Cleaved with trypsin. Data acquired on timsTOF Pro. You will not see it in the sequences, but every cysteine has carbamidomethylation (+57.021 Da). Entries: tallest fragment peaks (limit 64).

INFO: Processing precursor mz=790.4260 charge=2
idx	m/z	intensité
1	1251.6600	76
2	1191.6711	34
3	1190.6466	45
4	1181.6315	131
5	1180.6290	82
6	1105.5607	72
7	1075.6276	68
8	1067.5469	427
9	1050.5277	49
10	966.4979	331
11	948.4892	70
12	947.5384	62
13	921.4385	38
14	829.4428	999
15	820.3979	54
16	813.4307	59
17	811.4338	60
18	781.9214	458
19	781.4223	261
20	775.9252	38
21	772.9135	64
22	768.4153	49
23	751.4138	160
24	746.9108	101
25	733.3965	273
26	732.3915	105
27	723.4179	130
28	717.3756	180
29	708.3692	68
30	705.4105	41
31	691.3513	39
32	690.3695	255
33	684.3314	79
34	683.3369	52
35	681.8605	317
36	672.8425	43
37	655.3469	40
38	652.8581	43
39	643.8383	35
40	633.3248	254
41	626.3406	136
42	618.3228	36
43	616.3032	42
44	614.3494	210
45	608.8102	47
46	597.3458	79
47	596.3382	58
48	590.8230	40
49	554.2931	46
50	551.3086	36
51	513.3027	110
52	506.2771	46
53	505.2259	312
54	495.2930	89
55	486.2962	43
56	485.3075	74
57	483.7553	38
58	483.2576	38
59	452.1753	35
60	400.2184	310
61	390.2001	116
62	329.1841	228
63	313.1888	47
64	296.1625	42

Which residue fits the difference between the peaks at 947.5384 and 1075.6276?
Delta = 128.0892; match: lysine (K) (residue mass 128.0950).

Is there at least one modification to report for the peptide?
No modifications to list.

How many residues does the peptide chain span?
Peptide length = 14 residues.

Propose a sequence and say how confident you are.
SLQALTHPVKDNEK [near certain]

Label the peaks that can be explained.
313.19 -> int(LQA) | 329.18 -> b3 | 390.20 -> y3 | 400.22 -> b4 | 483.76 -> y8 2+ | 485.31 -> a5 | 495.29 -> b5-H2O | 505.23 -> y4 | 513.30 -> b5 | 554.29 -> int(PVKDN) | 590.82 -> y10 2+ | 596.34 -> b6-H2O | 614.35 -> b6 | 616.30 -> y5-NH3 | 626.34 -> y11 2+ | 633.32 -> y5 | 643.84 -> b12-H2O 2+ | 652.86 -> b12 2+ | 681.86 -> y12-NH3 2+ | 683.34 -> int(PVKDNE) | 690.37 -> y12 2+ | 708.37 -> b13-H2O 2+ | 717.38 -> b13 2+ | 723.42 -> a7 | 732.39 -> y6 | 733.40 -> b7-H2O | 746.91 -> y13 2+ | 751.41 -> b7 | 781.42 -> parent-H2O 2+ | 781.92 -> parent-NH3 2+ | 811.43 -> y7-H2O | 829.44 -> y7 | 947.54 -> b9 | 948.49 -> y8-H2O | 966.50 -> y8 | 1050.53 -> y9-NH3 | 1067.55 -> y9 | 1075.63 -> b10 | 1180.63 -> y10 | 1190.65 -> b11 | 1251.66 -> y11

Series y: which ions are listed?
y3, y4, y5, y6, y7, y8, y9, y10, y11, y12 and y13.

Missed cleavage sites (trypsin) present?
1, after K10.